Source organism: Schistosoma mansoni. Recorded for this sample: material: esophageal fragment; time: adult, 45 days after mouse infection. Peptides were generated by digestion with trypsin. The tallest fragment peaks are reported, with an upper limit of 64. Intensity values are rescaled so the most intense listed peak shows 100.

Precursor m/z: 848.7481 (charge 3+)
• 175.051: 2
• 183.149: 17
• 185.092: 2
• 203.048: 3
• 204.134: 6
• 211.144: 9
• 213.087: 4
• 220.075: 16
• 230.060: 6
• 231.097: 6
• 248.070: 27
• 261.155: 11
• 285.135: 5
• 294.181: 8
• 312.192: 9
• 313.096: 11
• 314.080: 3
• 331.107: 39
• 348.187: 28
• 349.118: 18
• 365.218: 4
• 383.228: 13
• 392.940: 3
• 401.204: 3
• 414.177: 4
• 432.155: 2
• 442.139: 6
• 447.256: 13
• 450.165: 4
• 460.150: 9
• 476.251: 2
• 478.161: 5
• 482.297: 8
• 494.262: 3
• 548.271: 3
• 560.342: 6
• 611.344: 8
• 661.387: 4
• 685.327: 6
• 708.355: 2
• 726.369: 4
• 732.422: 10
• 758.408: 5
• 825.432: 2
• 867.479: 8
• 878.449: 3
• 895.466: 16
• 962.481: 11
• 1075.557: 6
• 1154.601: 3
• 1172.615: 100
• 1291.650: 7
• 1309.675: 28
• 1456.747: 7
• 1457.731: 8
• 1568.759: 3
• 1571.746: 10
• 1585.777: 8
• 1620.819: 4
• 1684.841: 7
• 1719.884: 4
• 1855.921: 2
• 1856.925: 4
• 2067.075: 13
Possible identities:
1. C(+57.02)STEPITAVEFHPLDDATLVSGGK: firm, 99%
Modifications: carbamidomethylation on C1
Theoretical neutral mass: 2543.2214 Da
Backbone bonds with an ion: 19 of 23
Neutral mass: 2543.222 Da
Order taken from the database: C1-S2, P5-I6, G23-K24
Assignments:
ion	m/z
y2	204.134
y3	261.155
y4	348.187
y5	447.256
y6	560.342
y7	661.387
y8	732.422
y10	962.481
y11	1075.557
y12	1172.615
y13	1309.675
y14	1456.747
y15	1585.777
y16	1684.841
y17^2+	878.449
y18	1856.925
y20	2067.075
b2	248.070
b3	349.118
b4	478.161
y12-H2O	1154.601
y15-NH3	1568.759
b2-H2O	230.060
b3-H2O	331.107
b4-H2O	460.150
a2	220.075
a4	450.165
PI-CO internal	183.149
PI internal	211.144
TE-H2O internal	213.087
TE internal	231.097
FH internal	285.135
PIT-H2O internal	294.181
PIT internal	312.192
PITA internal	383.228
TAVE internal	401.204
EFH internal	414.177
PITAV internal	482.297
PITAVE internal	611.344